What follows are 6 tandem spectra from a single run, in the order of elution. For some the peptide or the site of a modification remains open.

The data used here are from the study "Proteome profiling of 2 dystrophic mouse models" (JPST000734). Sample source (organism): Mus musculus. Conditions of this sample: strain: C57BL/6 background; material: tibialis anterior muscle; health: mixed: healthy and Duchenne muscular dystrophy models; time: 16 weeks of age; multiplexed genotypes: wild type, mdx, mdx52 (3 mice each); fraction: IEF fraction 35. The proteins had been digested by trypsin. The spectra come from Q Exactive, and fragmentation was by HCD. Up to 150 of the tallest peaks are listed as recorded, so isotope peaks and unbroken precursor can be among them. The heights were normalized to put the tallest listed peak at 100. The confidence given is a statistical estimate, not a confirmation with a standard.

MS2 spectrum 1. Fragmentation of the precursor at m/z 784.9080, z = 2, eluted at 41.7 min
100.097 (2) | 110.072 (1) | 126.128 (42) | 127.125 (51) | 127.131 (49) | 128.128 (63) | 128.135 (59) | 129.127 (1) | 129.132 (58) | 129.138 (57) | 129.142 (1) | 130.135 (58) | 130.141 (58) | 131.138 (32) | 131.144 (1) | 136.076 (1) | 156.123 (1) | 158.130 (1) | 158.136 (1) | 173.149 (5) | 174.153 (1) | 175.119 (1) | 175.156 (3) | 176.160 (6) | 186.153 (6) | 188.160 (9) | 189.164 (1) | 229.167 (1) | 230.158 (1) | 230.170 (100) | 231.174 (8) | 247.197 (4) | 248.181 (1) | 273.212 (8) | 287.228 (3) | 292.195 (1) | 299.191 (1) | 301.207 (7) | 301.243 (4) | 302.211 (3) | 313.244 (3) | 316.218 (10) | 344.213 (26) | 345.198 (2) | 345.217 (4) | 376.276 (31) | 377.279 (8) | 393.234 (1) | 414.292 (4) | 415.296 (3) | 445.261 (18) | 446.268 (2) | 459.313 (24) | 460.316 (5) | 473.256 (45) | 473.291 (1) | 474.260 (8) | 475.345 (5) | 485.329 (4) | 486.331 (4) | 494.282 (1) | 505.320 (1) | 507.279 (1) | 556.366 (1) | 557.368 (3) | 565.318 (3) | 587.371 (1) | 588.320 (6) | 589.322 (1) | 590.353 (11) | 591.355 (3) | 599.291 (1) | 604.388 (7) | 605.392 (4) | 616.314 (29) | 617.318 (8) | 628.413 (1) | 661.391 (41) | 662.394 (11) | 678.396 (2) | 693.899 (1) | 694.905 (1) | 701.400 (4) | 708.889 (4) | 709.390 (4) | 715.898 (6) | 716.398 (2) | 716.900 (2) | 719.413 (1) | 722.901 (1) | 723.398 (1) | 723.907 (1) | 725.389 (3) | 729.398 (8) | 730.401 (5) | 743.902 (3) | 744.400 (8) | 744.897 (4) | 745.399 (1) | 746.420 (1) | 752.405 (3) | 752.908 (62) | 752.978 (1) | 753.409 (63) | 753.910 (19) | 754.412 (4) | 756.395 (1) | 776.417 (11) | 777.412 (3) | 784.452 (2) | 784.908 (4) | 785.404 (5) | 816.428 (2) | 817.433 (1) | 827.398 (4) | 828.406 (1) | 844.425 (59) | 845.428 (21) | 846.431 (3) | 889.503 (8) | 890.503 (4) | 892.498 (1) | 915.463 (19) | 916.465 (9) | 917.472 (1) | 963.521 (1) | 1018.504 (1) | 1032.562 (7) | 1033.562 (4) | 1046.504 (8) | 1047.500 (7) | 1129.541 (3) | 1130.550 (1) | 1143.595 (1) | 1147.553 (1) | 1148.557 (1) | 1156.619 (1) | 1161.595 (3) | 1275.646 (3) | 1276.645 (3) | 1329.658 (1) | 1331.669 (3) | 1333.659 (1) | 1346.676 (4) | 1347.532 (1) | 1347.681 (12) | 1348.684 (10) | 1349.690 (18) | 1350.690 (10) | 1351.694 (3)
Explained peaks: 376.28 y1, 725.39 y4, 344.21 b1, 473.26 b2, 616.31 b3, 729.40 b4, 844.43 b5, 915.46 b6, 1046.50 b7, 459.31 y2-CH4SO, 590.35 y3-CH4SO, 661.39 y4-CH4SO, 776.42 y5-CH4SO, 889.50 y6-CH4SO, 1032.56 y7-CH4SO, 599.29 b3-NH3, 827.40 b5-NH3, 1129.54 b8-CH4SO, 316.22 a1, 445.26 a2, 588.32 a3, 701.40 a4, 816.43 a5, 1018.50 a7, 752.91 prec-CH4SO(2+), 784.91 prec(2+), 230.17 tag ion, 126.13 tag reporter, 127.13 tag reporter, 127.13 tag reporter, 128.13 tag reporter, 128.14 tag reporter, 129.13 tag reporter, 129.13 tag reporter, 129.14 tag reporter, 129.14 tag reporter, 130.14 tag reporter, 130.14 tag reporter, 131.14 tag reporter, 131.14 tag reporter, 231.17 tag ion isotope, 345.22 b1 isotope, 377.28 y1 isotope, 446.27 a2 isotope, 460.32 y2-CH4SO isotope, 474.26 b2 isotope, 589.32 a3 isotope, 591.36 y3-CH4SO isotope, 617.32 b3 isotope, 662.39 y4-CH4SO isotope, 730.40 b4 isotope, 753.41 prec-CH4SO(2+) isotope, 753.91 prec-CH4SO(2+) 2nd isotope, 754.41 prec-CH4SO(2+) 3rd isotope, 785.40 prec(2+) isotope, 817.43 a5 isotope, 828.41 b5-NH3 isotope, 845.43 b5 isotope, 846.43 b5 2nd isotope, 890.50 y6-CH4SO isotope, 916.47 b6 isotope, 917.47 b6 2nd isotope, 1033.56 y7-CH4SO isotope, 1047.50 b7 isotope, 1130.55 b8-CH4SO isotope
Proposed sequence: (tmt)-NEE(me)LDAMM(ox)K(tmt)
Est. probability: 85%
Not ruled out: none
Theoretical neutral mass: 1567.7992 Da
Share of listed intensity explained: 83%
Order taken from the database: none

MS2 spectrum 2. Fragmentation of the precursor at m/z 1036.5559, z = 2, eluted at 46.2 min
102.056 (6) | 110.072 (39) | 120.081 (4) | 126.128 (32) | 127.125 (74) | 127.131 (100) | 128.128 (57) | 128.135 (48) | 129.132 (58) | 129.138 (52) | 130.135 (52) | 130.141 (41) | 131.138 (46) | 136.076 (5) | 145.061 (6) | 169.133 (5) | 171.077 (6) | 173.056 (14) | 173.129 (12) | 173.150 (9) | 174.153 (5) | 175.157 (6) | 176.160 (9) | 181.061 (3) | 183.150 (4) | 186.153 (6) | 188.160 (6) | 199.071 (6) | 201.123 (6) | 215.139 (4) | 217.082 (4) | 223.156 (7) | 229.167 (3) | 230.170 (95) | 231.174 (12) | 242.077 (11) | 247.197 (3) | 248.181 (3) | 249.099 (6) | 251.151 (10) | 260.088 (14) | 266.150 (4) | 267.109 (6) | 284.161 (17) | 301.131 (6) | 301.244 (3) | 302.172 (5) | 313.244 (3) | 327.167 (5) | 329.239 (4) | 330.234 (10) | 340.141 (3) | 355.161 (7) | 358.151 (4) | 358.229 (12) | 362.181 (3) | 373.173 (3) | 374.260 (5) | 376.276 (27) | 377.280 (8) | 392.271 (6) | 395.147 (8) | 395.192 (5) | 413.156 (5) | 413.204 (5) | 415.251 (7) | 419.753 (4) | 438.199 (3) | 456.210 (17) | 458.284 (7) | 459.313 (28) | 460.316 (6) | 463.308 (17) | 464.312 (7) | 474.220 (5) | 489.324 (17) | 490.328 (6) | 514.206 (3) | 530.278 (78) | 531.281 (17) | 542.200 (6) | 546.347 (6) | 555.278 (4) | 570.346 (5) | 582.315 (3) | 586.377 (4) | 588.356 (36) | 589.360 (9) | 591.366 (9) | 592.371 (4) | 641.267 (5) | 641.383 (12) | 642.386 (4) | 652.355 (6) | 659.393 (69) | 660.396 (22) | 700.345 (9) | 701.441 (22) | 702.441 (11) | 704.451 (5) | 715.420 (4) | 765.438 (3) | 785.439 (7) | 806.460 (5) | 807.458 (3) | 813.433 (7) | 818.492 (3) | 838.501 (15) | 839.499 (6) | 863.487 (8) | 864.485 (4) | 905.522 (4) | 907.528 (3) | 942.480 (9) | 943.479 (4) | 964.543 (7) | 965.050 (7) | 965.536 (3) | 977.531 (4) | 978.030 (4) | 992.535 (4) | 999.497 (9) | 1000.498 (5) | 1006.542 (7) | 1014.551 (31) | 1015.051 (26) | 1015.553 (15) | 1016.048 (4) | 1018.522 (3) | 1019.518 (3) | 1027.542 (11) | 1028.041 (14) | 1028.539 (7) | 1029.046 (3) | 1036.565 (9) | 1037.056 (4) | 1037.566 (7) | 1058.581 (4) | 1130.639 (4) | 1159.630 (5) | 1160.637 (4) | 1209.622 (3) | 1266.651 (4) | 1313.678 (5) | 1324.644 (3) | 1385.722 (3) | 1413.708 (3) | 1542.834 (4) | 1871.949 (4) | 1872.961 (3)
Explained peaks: 376.28 y1, 489.32 y2, 546.35 y3, 659.39 y4, 806.46 y5, 863.49 y6, 1130.64 y9, 1542.83 y13, 358.23 b1, 415.25 b2, 530.28 b3, 700.35 b5, 813.43 b6, 942.48 b7, 999.50 b8, 1209.62 b10, 1266.65 b11, 1413.71 b12, 641.38 y4-H2O, 330.23 a1, 785.44 a6, 1385.72 a12, 1027.54 prec-H2O(2+), 284.16 P(ox)GI internal, 413.20 P(ox)GIE internal, 102.06 imm. E, 120.08 imm. F, 230.17 tag ion, 126.13 tag reporter, 127.13 tag reporter, 127.13 tag reporter, 128.13 tag reporter, 128.14 tag reporter, 129.13 tag reporter, 129.14 tag reporter, 130.14 tag reporter, 130.14 tag reporter, 131.14 tag reporter, 231.17 tag ion isotope, 377.28 y1 isotope, 490.33 y2 isotope, 531.28 b3 isotope, 642.39 y4-H2O isotope, 660.40 y4 isotope, 807.46 y5 isotope, 864.49 y6 isotope, 943.48 b7 isotope, 1000.50 b8 isotope, 1028.04 prec-H2O(2+) isotope, 1028.54 prec-H2O(2+) 2nd isotope, 1029.05 prec-H2O(2+) 3rd isotope
Proposed sequence: (tmt)-QGDP(ox)GIEGPIGFP(ox)GP(ox)K(tmt)
Est. probability: 75%
Not ruled out: none

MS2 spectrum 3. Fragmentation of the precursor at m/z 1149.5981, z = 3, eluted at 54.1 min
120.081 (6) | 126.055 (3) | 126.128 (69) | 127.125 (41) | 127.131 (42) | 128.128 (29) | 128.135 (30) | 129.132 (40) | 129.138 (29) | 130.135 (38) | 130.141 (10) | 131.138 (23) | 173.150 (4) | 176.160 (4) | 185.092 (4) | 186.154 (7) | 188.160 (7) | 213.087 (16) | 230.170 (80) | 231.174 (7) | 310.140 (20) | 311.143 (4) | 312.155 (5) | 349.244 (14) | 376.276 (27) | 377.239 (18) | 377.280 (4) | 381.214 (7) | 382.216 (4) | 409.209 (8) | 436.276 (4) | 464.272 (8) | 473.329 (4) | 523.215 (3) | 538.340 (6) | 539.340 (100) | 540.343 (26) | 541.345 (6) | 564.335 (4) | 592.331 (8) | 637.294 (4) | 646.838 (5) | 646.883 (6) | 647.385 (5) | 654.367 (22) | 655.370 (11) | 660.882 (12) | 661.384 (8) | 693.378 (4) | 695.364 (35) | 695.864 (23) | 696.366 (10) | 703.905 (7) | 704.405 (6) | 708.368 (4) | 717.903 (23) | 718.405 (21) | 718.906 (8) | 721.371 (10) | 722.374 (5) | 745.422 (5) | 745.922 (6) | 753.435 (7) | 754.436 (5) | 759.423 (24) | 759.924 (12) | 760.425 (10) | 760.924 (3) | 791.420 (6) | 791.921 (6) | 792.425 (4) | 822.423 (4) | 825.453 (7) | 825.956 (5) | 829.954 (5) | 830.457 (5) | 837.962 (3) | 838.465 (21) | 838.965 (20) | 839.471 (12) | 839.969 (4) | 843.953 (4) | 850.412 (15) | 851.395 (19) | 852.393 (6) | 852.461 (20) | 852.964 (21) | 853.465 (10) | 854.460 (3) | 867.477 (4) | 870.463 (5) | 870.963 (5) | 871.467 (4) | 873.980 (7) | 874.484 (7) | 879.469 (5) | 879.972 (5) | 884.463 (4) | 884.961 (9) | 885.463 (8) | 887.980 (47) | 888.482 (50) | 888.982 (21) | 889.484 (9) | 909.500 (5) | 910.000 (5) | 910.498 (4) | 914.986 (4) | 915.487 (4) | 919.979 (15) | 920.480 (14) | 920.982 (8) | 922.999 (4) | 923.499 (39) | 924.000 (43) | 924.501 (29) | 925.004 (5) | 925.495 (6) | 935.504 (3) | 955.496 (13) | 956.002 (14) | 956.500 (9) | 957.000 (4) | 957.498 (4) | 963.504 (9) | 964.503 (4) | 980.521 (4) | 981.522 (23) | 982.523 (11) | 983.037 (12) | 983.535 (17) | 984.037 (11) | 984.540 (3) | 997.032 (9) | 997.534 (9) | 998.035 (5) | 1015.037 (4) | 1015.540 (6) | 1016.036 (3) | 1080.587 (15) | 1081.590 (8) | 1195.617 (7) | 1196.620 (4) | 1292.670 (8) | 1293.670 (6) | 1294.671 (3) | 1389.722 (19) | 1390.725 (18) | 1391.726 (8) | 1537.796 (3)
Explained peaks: 376.28 y1, 539.34 y2, 654.37 y3, 753.44 y4, 867.48 y5, 981.52 y7, 1080.59 y8, 1195.62 y9, 1292.67 y10, 646.84 y10(2+), 1389.72 y11, 695.36 y11(2+), 377.24 b1, 464.27 b2, 592.33 b3, 721.37 b4, 850.41 b5, 963.50 b6, 660.88 b7(2+), 717.90 b8(2+), 791.42 b9(2+), 884.46 b10(2+), 919.98 b11(2+), 955.50 b12(2+), 349.24 a1, 436.28 a2, 564.34 a3, 693.38 a4, 822.42 a5, 935.50 a6, 185.09 PD-CO internal, 213.09 PD internal, 310.14 PPD internal, 312.16 PDV internal, 409.21 PPDV internal, 120.08 imm. F, 230.17 tag ion, 126.13 tag reporter, 127.13 tag reporter, 127.13 tag reporter, 128.13 tag reporter, 128.14 tag reporter, 129.13 tag reporter, 129.14 tag reporter, 130.14 tag reporter, 130.14 tag reporter, 131.14 tag reporter, 231.17 tag ion isotope, 311.14 PPD internal isotope, 377.28 y1 isotope, 540.34 y2 isotope, 541.35 y2 2nd isotope, 655.37 y3 isotope, 661.38 b7(2+) isotope, 695.86 y11(2+) isotope, 696.37 y11(2+) 2nd isotope, 718.41 b8(2+) isotope, 718.91 b8(2+) 2nd isotope, 722.37 b4 isotope, 754.44 y4 isotope, 791.92 b9(2+) isotope, 792.43 b9(2+) 2nd isotope, 884.96 b10(2+) isotope, 885.46 b10(2+) 2nd isotope, 920.48 b11(2+) isotope, 920.98 b11(2+) 2nd isotope, 956.00 b12(2+) isotope, 956.50 b12(2+) 2nd isotope, 957.00 b12(2+) 3rd isotope, 964.50 b6 isotope, 982.52 y7 isotope, 1081.59 y8 isotope, 1196.62 y9 isotope, 1293.67 y10 isotope, 1294.67 y10 2nd isotope, 1390.73 y11 isotope, 1391.73 y11 2nd isotope
Proposed sequence: (tmt)-FSQEEIK(tmt)NM(ox)WAAFPPDVGGNVDYK(tmt) as its M+1 isotope
Est. probability: 98%
Not ruled out: none
Theoretical neutral mass: 3444.7633 Da
Share of listed intensity explained: 63%
Order taken from the database: none

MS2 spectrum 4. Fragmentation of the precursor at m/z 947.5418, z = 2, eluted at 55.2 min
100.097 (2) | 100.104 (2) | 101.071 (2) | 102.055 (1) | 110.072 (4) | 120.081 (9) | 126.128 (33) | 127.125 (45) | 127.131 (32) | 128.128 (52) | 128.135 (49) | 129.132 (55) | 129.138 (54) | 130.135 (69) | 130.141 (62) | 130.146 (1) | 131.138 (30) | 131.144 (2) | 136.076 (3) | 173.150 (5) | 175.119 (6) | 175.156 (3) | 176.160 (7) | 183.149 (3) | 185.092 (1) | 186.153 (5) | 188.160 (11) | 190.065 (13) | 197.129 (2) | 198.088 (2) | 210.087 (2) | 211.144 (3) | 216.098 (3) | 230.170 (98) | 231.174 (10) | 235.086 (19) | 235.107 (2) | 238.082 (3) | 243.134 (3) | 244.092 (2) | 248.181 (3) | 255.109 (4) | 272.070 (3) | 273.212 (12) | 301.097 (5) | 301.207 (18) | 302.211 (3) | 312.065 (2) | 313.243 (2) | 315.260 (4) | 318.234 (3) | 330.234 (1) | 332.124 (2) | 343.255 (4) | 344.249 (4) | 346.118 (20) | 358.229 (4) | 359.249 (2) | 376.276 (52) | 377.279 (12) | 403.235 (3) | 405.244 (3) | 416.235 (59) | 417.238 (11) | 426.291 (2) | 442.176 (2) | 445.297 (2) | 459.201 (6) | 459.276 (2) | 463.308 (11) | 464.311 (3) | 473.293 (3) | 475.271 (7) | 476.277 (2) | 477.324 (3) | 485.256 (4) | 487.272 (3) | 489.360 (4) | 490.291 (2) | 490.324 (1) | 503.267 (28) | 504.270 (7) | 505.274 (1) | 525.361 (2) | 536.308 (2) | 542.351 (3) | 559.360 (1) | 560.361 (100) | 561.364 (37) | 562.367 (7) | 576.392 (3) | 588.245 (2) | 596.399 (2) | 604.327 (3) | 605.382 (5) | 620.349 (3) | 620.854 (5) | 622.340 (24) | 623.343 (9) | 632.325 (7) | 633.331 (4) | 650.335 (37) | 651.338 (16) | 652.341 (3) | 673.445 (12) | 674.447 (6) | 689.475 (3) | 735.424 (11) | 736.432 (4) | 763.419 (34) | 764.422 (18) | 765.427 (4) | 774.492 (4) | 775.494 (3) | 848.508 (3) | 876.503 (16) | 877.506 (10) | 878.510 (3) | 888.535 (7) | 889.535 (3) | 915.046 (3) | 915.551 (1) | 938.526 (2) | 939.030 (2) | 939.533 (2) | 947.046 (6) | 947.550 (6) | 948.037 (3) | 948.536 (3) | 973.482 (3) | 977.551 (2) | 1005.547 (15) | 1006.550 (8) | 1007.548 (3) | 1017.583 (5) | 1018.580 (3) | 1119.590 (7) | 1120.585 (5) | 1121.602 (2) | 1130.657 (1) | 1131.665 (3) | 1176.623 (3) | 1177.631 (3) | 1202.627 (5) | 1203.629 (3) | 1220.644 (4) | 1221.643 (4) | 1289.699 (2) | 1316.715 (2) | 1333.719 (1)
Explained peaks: 376.28 y1, 463.31 y2, 560.36 y3, 673.45 y4, 774.49 y5, 888.54 y6, 1017.58 y7, 1130.66 y8, 301.21 b1, 416.24 b2, 503.27 b3, 650.34 b4, 763.42 b5, 876.50 b6, 1005.55 b7, 1119.59 b8, 1220.64 b9, 1333.72 b10, 359.25 y1-NH3, 445.30 y2-H2O, 542.35 y3-H2O, 485.26 b3-H2O, 632.33 b4-H2O, 1202.63 b9-H2O, 273.21 a1, 475.27 a3, 622.34 a4, 735.42 a5, 848.51 a6, 977.55 a7, 938.53 prec-NH3(2+), 947.05 prec(2+), 183.15 LP-CO internal, 185.09 PS internal, 198.09 NT-H2O internal, 211.14 LP internal, 216.10 NT internal, 235.11 SF internal, 243.13 LE internal, 244.09 EN internal, 102.06 imm. E, 120.08 imm. F, 230.17 tag ion, 126.13 tag reporter, 127.13 tag reporter, 127.13 tag reporter, 128.13 tag reporter, 128.14 tag reporter, 129.13 tag reporter, 129.14 tag reporter, 130.14 tag reporter, 130.14 tag reporter, 130.15 tag reporter, 131.14 tag reporter, 131.14 tag reporter, 231.17 tag ion isotope, 302.21 b1 isotope, 377.28 y1 isotope, 417.24 b2 isotope, 464.31 y2 isotope, 476.28 a3 isotope, 504.27 b3 isotope, 505.27 b3 2nd isotope, 561.36 y3 isotope, 562.37 y3 2nd isotope, 623.34 a4 isotope, 633.33 b4-H2O isotope, 651.34 b4 isotope, 652.34 b4 2nd isotope, 674.45 y4 isotope, 736.43 a5 isotope, 764.42 b5 isotope, 765.43 b5 2nd isotope, 775.49 y5 isotope, 877.51 b6 isotope, 878.51 b6 2nd isotope, 889.54 y6 isotope, 939.03 prec-NH3(2+) isotope, 939.53 prec-NH3(2+) 2nd isotope, 947.55 prec(2+) isotope, 1006.55 b7 isotope, 1007.55 b7 2nd isotope, 1018.58 y7 isotope, 1120.59 b8 isotope, 1131.67 y8 isotope, 1203.63 b9-H2O isotope, 1221.64 b9 isotope
Proposed sequence: (tmt)-ADSFLLENTLPSK(tmt) as its M+1 isotope
Est. probability: 99%
Not ruled out: none
Theoretical neutral mass: 1892.0661 Da
Share of listed intensity explained: 84%
Order taken from the database: none

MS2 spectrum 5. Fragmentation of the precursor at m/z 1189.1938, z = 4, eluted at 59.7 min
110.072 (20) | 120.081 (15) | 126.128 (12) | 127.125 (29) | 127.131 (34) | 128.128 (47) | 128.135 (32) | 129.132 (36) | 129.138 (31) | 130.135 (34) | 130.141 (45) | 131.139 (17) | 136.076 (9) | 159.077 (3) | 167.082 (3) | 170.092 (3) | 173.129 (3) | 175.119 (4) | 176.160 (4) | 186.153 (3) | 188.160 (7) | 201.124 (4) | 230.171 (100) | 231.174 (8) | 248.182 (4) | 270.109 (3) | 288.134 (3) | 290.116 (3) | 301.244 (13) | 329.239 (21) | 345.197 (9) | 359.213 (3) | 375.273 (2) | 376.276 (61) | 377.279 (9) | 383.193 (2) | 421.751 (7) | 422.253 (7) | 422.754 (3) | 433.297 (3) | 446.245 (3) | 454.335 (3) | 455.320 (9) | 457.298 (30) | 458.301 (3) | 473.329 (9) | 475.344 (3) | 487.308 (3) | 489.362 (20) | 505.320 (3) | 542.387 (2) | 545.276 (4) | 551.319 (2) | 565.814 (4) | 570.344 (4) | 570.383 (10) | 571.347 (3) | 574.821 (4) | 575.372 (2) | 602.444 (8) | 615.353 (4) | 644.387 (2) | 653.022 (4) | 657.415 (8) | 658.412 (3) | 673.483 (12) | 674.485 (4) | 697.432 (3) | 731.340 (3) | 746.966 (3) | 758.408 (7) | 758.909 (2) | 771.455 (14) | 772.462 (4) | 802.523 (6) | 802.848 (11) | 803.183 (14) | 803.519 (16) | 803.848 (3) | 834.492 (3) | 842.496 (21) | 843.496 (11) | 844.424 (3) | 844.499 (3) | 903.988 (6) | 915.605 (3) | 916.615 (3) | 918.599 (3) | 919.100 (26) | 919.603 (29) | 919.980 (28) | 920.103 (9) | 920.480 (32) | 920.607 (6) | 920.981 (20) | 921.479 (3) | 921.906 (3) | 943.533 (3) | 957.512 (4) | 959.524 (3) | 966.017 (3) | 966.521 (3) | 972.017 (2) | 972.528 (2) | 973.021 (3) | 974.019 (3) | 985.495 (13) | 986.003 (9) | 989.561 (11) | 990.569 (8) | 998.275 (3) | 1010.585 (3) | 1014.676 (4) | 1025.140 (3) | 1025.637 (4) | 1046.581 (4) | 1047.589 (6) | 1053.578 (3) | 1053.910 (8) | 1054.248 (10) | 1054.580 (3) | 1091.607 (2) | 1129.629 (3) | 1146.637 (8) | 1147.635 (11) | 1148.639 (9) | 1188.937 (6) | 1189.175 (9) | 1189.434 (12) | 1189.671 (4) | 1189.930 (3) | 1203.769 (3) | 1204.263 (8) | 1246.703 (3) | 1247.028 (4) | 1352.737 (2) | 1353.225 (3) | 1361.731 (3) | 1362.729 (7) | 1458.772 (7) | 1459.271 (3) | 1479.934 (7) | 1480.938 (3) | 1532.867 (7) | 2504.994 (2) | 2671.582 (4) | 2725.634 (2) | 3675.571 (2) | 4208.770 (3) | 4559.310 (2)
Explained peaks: 376.28 y1, 489.36 y2, 602.44 y3, 673.48 y4, 802.52 y5, 915.61 y6, 1014.68 y7, 1479.93 y12, 919.10 y13(2+), 1025.14 y15(2+), 1203.77 y16(2+), 802.85 y16(3+), 329.24 b1, 457.30 b2, 570.38 b3, 657.42 b4, 771.46 b5, 842.50 b6, 989.56 b7, 1046.58 b8, 1147.64 b9, 1246.70 b10, 1361.73 b11, 1091.61 b24(3+), 1129.63 b9-H2O, 301.24 a1, 542.39 a3, 159.08 GT internal, 173.13 LS-CO internal, 201.12 LS internal, 455.32 K(tmt)P internal, 570.34 DK(tmt)P internal, 120.08 imm. F, 230.17 tag ion, 126.13 tag reporter, 127.13 tag reporter, 127.13 tag reporter, 128.13 tag reporter, 128.14 tag reporter, 129.13 tag reporter, 129.14 tag reporter, 130.14 tag reporter, 130.14 tag reporter, 131.14 tag reporter, 231.17 tag ion isotope, 377.28 y1 isotope, 458.30 b2 isotope, 571.35 DK(tmt)P internal isotope, 674.49 y4 isotope, 772.46 b5 isotope, 803.18 y16(3+) isotope, 803.52 y16(3+) 2nd isotope, 803.85 y16(3+) 3rd isotope, 843.50 b6 isotope, 844.50 b6 2nd isotope, 916.62 y6 isotope, 919.60 y13(2+) isotope, 920.10 y13(2+) 2nd isotope, 920.61 y13(2+) 3rd isotope, 990.57 b7 isotope, 1025.64 y15(2+) isotope, 1047.59 b8 isotope, 1148.64 b9 isotope, 1204.26 y16(2+) isotope, 1362.73 b11 isotope, 1480.94 y12 isotope
Proposed sequence: (tmt)-VQLSNAFGTVDATLDVEIQDK(tmt)PDK(tmt)PTGPIVIEALLK(tmt) as its M+2 isotope
Est. probability: 85%
Not ruled out: (tmt)-VQLSNAFGTVDATLDVEIQ(deam)DK(tmt)PDK(tmt)PTGPIVIEALLK(tmt) as its M+1 isotope (prob. 10%)
Theoretical neutral mass: 4750.7184 Da
Share of listed intensity explained: 69%
Order taken from the database: A12-D20, P22-D23, P25-I29

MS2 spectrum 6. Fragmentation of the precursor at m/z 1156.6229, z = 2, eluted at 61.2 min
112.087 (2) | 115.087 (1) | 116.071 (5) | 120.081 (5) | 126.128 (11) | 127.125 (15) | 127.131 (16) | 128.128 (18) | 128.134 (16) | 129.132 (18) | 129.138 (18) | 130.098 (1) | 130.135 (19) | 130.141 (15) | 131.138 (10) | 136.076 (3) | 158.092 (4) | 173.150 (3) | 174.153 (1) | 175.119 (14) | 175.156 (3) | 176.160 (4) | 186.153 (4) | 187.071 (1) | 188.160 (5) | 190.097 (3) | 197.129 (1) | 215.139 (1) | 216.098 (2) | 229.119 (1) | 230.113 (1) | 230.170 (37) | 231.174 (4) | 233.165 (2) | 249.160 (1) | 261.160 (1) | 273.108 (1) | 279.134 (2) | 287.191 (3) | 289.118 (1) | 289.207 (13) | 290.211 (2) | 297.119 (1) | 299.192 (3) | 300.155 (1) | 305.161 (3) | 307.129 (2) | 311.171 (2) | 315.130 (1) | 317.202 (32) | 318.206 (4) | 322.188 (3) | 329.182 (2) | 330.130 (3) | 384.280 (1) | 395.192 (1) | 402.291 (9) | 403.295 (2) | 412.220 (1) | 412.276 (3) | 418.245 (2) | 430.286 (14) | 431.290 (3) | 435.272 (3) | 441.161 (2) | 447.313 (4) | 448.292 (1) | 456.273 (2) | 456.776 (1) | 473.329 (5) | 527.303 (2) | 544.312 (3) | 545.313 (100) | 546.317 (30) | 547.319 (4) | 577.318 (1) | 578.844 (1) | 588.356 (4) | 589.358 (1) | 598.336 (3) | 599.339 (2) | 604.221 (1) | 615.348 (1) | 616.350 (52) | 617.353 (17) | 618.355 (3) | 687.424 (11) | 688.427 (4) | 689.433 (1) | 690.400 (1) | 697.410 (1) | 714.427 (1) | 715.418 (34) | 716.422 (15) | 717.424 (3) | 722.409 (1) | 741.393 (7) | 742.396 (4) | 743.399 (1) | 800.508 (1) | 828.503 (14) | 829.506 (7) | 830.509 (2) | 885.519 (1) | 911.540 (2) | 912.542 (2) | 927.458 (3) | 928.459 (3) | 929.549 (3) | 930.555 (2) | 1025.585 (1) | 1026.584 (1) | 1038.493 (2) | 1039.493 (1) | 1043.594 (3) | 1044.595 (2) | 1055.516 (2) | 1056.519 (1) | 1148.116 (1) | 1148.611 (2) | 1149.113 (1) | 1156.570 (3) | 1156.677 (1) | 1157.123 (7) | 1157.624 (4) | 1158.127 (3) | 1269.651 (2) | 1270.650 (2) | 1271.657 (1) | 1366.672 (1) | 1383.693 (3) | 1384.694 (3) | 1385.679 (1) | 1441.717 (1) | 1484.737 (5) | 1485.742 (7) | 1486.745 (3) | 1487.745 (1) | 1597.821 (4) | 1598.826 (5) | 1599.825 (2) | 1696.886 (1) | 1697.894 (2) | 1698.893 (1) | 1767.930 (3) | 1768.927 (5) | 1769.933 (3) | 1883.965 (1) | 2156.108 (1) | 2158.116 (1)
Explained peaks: 175.12 y1, 322.19 y2, 435.27 y3, 598.34 y4, 741.39 y5, 927.46 y7, 1055.52 y8, 1269.65 y10, 1383.69 y11, 1484.74 y12, 1597.82 y13, 1696.89 y14, 1767.93 y15, 317.20 b1, 430.29 b2, 545.31 b3, 616.35 b4, 715.42 b5, 828.50 b6, 929.55 b7, 1043.59 b8, 158.09 y1-NH3, 305.16 y2-NH3, 418.25 y3-NH3, 1038.49 y8-NH3, 1366.67 y11-NH3, 412.28 b2-H2O, 527.30 b3-H2O, 697.41 b5-H2O, 911.54 b7-H2O, 1025.59 b8-H2O, 1697.89 b14-NH3, 289.21 a1, 402.29 a2, 588.36 a4, 687.42 a5, 800.51 a6, 1148.12 prec-NH3(2+), 187.07 DA internal, 197.13 IT-H2O internal, 215.14 IT internal, 216.10 TN internal, 229.12 LD internal, 230.11 TQ internal, 233.17 LF-CO internal, 261.16 LF internal, 273.11 EE(me) internal, 279.13 E(me)Y-CO internal, 289.12 E(me)Y-H2O internal, 297.12 QGE-H2O internal, 300.16 LDA internal, 307.13 E(me)Y internal, 311.17 ITN-H2O internal, 315.13 QGE internal, 329.18 ITN internal, 330.13 GEE(me) internal, 112.09 imm. R-NH3, 120.08 imm. F, 136.08 imm. Y, 230.17 tag ion, 126.13 tag reporter, 127.13 tag reporter, 127.13 tag reporter, 128.13 tag reporter, 128.13 tag reporter, 129.13 tag reporter, 129.14 tag reporter, 130.14 tag reporter, 130.14 tag reporter, 131.14 tag reporter, 231.17 tag ion isotope, 290.21 a1 isotope, 318.21 b1 isotope, 403.30 a2 isotope, 431.29 b2 isotope, 546.32 b3 isotope, 547.32 b3 2nd isotope, 589.36 a4 isotope, 599.34 y4 isotope, 617.35 b4 isotope, 618.36 b4 2nd isotope, 688.43 a5 isotope, 689.43 a5 2nd isotope, 716.42 b5 isotope, 717.42 b5 2nd isotope, 742.40 y5 isotope, 743.40 y5 2nd isotope, 829.51 b6 isotope, 830.51 b6 2nd isotope, 912.54 b7-H2O isotope, 928.46 y7 isotope, 930.56 b7 isotope, 1026.58 b8-H2O isotope, 1039.49 y8-NH3 isotope, 1044.60 b8 isotope, 1056.52 y8 isotope, 1148.61 prec-NH3(2+) isotope, 1149.11 prec-NH3(2+) 2nd isotope, 1270.65 y10 isotope, 1271.66 y10 2nd isotope, 1384.69 y11 isotope, 1485.74 y12 isotope, 1486.75 y12 2nd isotope, 1487.75 y12 3rd isotope, 1598.83 y13 isotope, 1599.83 y13 2nd isotope, 1698.89 b14-NH3 isotope, 1768.93 y15 isotope, 1769.93 y15 2nd isotope
Proposed sequence: (tmt)-SLDAVITNLTQGEE(me)YLFR
Est. probability: 85%
Not ruled out: none
Theoretical neutral mass: 2311.2263 Da
Share of listed intensity explained: 89%
Order taken from the database: L9-T10, G12-E13